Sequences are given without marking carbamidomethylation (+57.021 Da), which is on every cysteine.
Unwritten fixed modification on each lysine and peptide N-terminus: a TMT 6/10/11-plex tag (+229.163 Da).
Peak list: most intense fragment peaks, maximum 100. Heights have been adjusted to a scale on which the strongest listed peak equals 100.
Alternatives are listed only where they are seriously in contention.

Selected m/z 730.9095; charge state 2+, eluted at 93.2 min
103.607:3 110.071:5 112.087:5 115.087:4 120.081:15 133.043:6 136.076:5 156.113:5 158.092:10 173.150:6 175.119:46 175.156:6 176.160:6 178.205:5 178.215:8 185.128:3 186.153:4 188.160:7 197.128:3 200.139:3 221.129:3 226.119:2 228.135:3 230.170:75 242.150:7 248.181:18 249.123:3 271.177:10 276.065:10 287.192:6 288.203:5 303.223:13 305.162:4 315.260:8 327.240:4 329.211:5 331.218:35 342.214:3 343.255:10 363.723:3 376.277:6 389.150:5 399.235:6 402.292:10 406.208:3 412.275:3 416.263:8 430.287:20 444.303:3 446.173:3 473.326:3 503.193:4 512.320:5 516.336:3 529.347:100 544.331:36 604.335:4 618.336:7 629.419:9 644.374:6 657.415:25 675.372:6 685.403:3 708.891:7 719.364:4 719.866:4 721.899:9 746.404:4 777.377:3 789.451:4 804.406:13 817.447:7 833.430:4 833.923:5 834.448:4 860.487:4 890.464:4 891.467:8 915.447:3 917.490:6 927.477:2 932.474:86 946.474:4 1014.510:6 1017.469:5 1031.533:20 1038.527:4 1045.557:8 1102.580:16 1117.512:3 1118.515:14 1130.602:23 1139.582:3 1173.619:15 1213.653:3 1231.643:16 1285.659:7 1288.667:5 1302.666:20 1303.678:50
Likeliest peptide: TVNICDIGAIR (confidence 99%)
Mods: only the fixed ones
Elemental formula: C59[13C]4H110N17[15N]O19S
Explained intensity: 65%
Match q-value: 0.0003
Protein's organism: Felis catus
Measured neutral mass: 1459.804 Da
Order taken from the database: none
Marked peaks:
- 529.347: y5
- 932.474: b6
- 230.170: cleaved tag
- 175.119: y1
- 544.331: b3
- 331.218: b1
- 657.415: b4
- 1130.602: y10
- 1031.533: y9
- 430.287: b2
- 1102.580: b8
- 1173.619: b9
- 303.223: a1
- 804.406: y7
- 402.292: a2
- 276.065: internal CD
- 158.092: y1-NH3
- 271.177: y2-NH3
- 721.899: prec-H2O++
- 629.419: a4
- 416.263: y4
- 1045.557: b7
- 817.447: b5
- 242.150: internal IGA
- 917.490: y8
- 1014.510: y9-NH3
- 133.043: immonium C(cam)
- 399.235: y4-NH3
- 644.374: y6
- 389.150: internal ICD
- 512.320: y5-NH3
- 288.203: y2
- 112.087: immonium R-NH3
- 789.451: a5
- 503.193: internal NICD
- 516.336: a3
- 342.214: y3-NH3
- 915.447: b6-NH3
- 412.275: b2-H2O
- 200.139: internal NI-CO
- 228.135: internal NI
- 446.173: internal CDIG
- 185.128: internal AI

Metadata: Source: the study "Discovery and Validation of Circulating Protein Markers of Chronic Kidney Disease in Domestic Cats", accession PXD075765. The sample derives from Felis catus. The digesting enzyme was trypsin. The spectra were recorded on Orbitrap Fusion Lumos.